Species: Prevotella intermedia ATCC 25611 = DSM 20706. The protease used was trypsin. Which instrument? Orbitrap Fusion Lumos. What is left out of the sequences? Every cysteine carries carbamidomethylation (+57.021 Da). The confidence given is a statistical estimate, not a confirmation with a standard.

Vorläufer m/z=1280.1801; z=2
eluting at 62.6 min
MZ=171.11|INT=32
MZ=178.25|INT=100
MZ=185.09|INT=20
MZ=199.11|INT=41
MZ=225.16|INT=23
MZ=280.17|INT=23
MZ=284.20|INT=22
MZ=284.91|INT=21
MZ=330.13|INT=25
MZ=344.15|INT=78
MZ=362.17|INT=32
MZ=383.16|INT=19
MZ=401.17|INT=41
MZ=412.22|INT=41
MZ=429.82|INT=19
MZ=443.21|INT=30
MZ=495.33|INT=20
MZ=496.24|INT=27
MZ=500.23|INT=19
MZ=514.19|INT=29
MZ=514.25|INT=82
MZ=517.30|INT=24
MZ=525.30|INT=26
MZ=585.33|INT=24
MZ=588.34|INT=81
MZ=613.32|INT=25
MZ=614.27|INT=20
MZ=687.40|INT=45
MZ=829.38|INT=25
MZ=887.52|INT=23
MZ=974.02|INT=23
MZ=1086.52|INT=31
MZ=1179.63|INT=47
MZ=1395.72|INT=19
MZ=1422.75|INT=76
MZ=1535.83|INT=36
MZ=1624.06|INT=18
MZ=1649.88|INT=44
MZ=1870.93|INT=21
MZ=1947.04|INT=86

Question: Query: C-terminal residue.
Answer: Lysine, K.

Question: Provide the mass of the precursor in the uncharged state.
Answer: 2558.346 Da = 2 × (m/z − 1.00728).

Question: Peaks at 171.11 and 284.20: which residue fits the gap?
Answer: A gap of 113.09 fits leucine or isoleucine (L/I), residue mass 113.08.

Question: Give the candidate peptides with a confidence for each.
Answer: AVLDDVPSINLGSVYETVVAQELK
Conf.: 99%

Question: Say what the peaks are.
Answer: 171.11 (b2), 185.09 (int(PS)), 284.20 (b3), 330.13 (int(DDV)), 344.15 (int(LDD)), 412.22 (int(PSIN)), 443.21 (int(VLDD)), 496.24 (b5-H2O), 514.25 (b5), 517.30 (y4), 525.30 (int(PSINL)), 585.33 (a6), 588.34 (y5), 613.32 (b6), 687.40 (y6), 887.52 (y8), 974.02 (y18²⁺), 1179.63 (y10), 1422.75 (y13), 1535.83 (y14), 1649.88 (y15), 1947.04 (y18)

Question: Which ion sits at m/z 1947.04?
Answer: The m/z 1947.04 peak is y18, meaning the last 18 residues (PSINLGSVYETVVAQELK), charge 1+.

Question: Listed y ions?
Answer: y4, y5, y6, y8, y10, y13, y14, y15 and y18.

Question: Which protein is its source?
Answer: ATPase (CTM50_07185, A0A0S3UL35), residues 331 to 354; number of other genes with the same peptide: 4.